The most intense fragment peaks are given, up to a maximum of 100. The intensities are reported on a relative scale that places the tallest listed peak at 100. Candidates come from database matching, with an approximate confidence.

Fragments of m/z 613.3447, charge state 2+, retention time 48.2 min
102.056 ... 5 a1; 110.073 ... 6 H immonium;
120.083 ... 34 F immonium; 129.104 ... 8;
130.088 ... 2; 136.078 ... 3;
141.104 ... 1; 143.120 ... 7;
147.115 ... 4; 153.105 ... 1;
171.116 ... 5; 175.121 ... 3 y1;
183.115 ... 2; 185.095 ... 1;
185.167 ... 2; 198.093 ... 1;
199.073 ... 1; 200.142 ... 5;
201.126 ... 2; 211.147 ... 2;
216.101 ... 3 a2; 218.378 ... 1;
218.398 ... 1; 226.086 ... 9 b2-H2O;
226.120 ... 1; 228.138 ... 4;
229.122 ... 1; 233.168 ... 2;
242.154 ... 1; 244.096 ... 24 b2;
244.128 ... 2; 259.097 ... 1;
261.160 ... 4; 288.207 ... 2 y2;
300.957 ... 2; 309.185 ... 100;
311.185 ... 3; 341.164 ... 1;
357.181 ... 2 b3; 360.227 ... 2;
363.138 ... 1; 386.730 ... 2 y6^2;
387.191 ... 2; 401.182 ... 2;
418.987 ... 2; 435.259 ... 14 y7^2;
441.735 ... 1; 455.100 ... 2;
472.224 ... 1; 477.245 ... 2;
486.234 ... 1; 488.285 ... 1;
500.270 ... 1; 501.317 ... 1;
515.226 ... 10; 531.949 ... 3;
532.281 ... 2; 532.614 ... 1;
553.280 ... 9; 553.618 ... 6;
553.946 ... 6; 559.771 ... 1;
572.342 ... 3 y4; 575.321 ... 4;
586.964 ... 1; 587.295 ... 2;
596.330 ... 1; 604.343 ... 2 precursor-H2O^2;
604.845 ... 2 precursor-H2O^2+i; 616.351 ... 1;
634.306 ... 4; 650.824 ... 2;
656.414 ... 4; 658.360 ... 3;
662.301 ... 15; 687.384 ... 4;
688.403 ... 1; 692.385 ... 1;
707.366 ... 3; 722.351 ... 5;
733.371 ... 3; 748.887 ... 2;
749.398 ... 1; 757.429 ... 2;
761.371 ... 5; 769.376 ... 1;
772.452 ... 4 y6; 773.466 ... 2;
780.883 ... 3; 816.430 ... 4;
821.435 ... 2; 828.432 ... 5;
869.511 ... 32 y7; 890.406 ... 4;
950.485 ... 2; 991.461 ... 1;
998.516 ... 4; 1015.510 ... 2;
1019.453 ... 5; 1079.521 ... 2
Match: ENIPSLHFIR (0.90)
Modified residues: none
Calculated mass: 1224.6615 Da
Intensity explained: 31%
Backbone bonds with an ion: 6 of 9
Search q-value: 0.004
From protein: Coproporphyrin III ferrochelatase (hemH, A0AAW9JRX7)
Protein positions: 150-159
Organism: Carnobacterium maltaromaticum
Order taken from the database: E1-N2, S5-L6, H7-F8
Another precursor seems to contribute: REDNFVEEVM[+15.9949]SQVNK [z=3] - 147.115 y1, 261.160 y2, 360.227 y3, 401.182 b3, 515.226 b4, 575.321 y5, 662.301 b5, 761.371 b6, 821.435 y7, 1019.453 b8, 1079.521 y9

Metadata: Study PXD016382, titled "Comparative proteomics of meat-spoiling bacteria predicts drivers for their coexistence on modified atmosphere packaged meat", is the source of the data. Cleaved with trypsin. Instrument: Q Exactive HF-X; fragmentation: HCD.